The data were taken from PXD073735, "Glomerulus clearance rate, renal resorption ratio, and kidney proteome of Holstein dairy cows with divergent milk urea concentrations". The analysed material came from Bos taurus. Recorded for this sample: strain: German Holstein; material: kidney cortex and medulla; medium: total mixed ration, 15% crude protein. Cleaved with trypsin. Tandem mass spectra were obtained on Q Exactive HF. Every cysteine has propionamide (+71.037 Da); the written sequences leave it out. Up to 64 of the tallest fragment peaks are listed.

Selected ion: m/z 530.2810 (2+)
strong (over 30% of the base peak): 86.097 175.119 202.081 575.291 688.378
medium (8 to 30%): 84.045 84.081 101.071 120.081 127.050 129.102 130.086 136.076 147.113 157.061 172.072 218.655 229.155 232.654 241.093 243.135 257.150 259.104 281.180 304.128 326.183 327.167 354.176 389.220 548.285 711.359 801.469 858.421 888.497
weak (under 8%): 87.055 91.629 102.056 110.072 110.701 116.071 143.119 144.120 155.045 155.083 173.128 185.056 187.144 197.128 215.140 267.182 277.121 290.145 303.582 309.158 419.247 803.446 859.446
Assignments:
* 86.097 = Imm-L/I
* 87.055 = Imm-N
* 155.045 = b2-NH3
* 172.072 = b2
* 175.119 = y1
* 202.081 = int(NS)
* 241.093 = b3-H2O
* 259.104 = b3
* 290.145 = y2
* 354.176 = b4-H2O
* 389.220 = y3
* 575.291 = y4
* 688.378 = y5
* 801.469 = y6
* 888.497 = y7
Peptide matches:
#1 GNSIIWVDR	confident
Modified residues: none
Elemental formula: C47H74N14O14
Calculated mass: 1058.5509 Da
Mass error: -3.2 ppm
Backbone bonds with an ion: 7 of 8
Source protein: Low-density lipoprotein receptor-related protein 2 (LRP2, F1N6H1)
Precursor neutral mass: 1058.547 Da
Cleavage: one end was not made by the enzyme
Stretches of unproven order: G1-N2